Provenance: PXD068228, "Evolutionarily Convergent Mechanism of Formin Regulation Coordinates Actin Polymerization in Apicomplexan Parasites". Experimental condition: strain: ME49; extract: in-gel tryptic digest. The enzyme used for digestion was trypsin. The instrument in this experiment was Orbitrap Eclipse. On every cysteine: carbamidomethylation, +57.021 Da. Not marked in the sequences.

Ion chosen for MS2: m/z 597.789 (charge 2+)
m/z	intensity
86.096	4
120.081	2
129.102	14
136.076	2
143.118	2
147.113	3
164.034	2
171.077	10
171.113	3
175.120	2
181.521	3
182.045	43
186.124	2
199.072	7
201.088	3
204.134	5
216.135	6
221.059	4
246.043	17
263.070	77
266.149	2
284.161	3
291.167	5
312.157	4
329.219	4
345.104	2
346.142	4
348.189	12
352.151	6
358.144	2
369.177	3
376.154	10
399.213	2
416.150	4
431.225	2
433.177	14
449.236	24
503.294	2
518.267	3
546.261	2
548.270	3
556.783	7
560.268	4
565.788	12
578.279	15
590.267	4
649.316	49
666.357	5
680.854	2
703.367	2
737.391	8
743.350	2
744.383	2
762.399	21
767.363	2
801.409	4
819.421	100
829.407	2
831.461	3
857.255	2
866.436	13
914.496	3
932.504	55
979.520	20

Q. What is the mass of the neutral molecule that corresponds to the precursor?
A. By the relation M = (m/z − 1.00728) × 2, M is 1193.563 Da.

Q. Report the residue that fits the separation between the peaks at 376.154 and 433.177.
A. Difference 57.023, in line with glycine (G) (residue mass 57.021).

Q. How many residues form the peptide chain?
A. 12 residues long.

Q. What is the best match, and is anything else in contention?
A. DM[Oxidation]IGIAETGSGK (near certain, 99%)

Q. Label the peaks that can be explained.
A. 147.113 [y(1)], 204.134 [y(2)], 291.167 [y(3)], 348.189 [y(4)], 449.236 [y(5)], 578.279 [y(6)], 649.316 [y(7)], 762.399 [y(8)], 819.421 [y(9)], 932.504 [y(10)], 263.070 [b(2)], 376.154 [b(3)], 433.177 [b(4)], 546.261 [b(5)], 129.102 [y(1)-H2O], 186.124 [y(2)-H2O], 431.225 [y(5)-H2O], 560.268 [y(6)-H2O], 744.383 [y(8)-H2O], 801.409 [y(9)-H2O], 914.496 [y(10)-H2O], 199.072 [b(2)-CH4SO], 312.157 [b(3)-CH4SO], 358.144 [b(3)-H2O], 369.177 [b(4)-CH4SO], 518.267 [a(5)], 565.788 [p-CH4SO²⁺], 143.118 [int(IG-CO)], 171.113 [int(IG)], 201.088 [int(AE)], 86.096 [L/I immonium]
Probable co-eluting peptide: SKLEAYISQR [z=2] - 175.120 [y(1)], 216.135 [b(2)], 329.219 [b(3)], 503.294 [y(4)], 666.357 [y(5)], 737.391 [y(6)], 866.436 [y(7)], 979.520 [y(8)]